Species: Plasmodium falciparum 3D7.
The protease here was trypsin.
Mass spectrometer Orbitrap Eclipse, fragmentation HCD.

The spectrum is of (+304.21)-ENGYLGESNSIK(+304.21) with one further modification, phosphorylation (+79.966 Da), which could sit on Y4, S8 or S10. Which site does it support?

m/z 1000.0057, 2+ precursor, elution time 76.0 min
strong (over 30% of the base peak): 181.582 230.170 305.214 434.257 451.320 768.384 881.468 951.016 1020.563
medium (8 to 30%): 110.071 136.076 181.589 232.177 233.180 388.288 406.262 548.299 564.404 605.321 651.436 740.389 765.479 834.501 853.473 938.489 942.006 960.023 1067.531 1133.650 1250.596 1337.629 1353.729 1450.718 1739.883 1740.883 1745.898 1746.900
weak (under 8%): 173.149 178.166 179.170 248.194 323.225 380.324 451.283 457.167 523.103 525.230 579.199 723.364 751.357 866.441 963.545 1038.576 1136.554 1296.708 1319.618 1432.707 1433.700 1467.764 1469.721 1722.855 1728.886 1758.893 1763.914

There is a fit between y3 at 651.436 and y4 at 765.479 and S8, and none between y3 at 651.436 and y4 at 765.479 and S10. b4 at 768.384, b5 at 881.468 and b7 at 1067.531 can be matched with the modification on S8, but not with it on Y4. Modified at S8: (+304.21)-ENGYLGES(+79.97)NSIK(+304.21).

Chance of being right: 99%
Ions assigned: 136.076: immonium Y, 305.214: intact tag, 406.262: a1, 434.257: b1, 451.320: y1, 548.299: b2, 564.404: y2, 605.321: b3, 651.436: y3, 740.389: a4, 751.357: b4-NH3, 765.479: y4, 768.384: b4, 834.501: y5-H3PO4, 853.473: a5, 881.468: b5, 938.489: b6, 951.016: precursor-H3PO4^2, 963.545: y6-H3PO4, 1020.563: y7-H3PO4, 1067.531: b7, 1133.650: y8-H3PO4, 1136.554: b8-H3PO4, 1250.596: b9-H3PO4, 1296.708: y9-H3PO4, 1337.629: b10-H3PO4, 1353.729: y10-H3PO4, 1433.700: y10-H2O, 1450.718: b11-H3PO4, 1467.764: y11-H3PO4